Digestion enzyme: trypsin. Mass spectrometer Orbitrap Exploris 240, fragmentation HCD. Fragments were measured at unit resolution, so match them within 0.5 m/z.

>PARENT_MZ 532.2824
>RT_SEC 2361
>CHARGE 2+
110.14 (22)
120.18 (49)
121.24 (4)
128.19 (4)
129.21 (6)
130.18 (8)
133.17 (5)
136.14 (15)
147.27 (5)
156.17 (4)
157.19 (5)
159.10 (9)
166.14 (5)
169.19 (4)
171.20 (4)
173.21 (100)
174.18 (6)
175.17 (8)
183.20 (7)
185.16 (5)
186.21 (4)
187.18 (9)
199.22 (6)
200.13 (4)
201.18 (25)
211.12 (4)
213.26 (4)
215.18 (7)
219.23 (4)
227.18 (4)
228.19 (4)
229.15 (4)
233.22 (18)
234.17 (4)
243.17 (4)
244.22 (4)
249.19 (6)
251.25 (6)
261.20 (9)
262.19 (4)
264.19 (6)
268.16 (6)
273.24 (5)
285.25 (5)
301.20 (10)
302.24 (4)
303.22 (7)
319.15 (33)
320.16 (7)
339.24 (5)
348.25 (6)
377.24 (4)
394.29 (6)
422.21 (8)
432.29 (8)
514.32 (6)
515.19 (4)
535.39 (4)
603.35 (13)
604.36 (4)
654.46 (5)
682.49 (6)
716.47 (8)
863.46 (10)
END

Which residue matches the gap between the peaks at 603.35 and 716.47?
The gap comes to 113.12. The residue that fits is leucine or isoleucine (L/I), residue mass 113.08.

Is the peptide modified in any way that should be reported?
Modifications to report: none.

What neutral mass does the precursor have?
Result 1062.550 Da; calc: (m/z − 1.00728) × 2.

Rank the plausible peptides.
#1 SIFLGNLHY	99%

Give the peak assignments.
a2 = 173.21; imm F = 120.18; y2 = 319.15; b2 = 201.18; imm H = 110.14; imm Y = 136.14; y5 = 603.35; y7 = 863.46; y2-H2O = 301.20; y3 = 432.29; y6 = 716.47; b2-H2O = 183.20; b3 = 348.25

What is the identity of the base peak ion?
m/z 173.21 is assigned as a2, that is, the first 2 residues (SI), charge 1+, minus CO.

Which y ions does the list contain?
y2, y3, y5, y6 and y7.